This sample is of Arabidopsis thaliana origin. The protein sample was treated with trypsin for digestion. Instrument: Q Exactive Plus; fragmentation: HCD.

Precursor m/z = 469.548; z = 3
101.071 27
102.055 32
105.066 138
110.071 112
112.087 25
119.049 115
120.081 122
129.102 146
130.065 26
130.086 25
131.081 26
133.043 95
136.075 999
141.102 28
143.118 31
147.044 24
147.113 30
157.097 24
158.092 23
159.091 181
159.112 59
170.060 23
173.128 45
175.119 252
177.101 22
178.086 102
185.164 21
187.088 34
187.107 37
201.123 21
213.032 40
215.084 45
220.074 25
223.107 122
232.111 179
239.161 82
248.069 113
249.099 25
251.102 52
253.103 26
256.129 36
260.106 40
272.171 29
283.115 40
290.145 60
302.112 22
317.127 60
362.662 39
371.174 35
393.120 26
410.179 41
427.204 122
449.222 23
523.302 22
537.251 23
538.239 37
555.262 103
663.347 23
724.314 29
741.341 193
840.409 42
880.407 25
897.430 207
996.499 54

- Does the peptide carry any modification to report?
  Yes: carbamidomethylation on C3.

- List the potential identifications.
  YSC(cam)VGVWQHDR
Confidence: confident

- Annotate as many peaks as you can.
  {"101.07": "Q immonium", "110.07": "H immonium", "112.09": "R-NH3 immonium", "129.10": "VG-CO internal", "133.04": "C(cam) immonium", "136.08": "Y immonium", "157.10": "VG internal", "158.09": "y1-NH3", "159.09": "W immonium", "175.12": "y1", "220.07": "SC(cam)-CO internal", "223.11": "a2", "232.11": "C(cam)V-CO internal", "248.07": "SC(cam) internal", "251.10": "b2", "260.11": "C(cam)V internal", "290.15": "y2", "317.13": "C(cam)VG internal", "362.66": "y5-NH3(2+)", "371.17": "y5(2+)", "393.12": "b3-H2O", "410.18": "y3-NH3", "427.20": "y3", "449.22": "y7(2+)", "537.25": "y4-H2O", "538.24": "y4-NH3", "555.26": "y4", "724.31": "y5-NH3", "741.34": "y5", "840.41": "y6", "880.41": "y7-NH3", "897.43": "y7", "996.50": "y8"}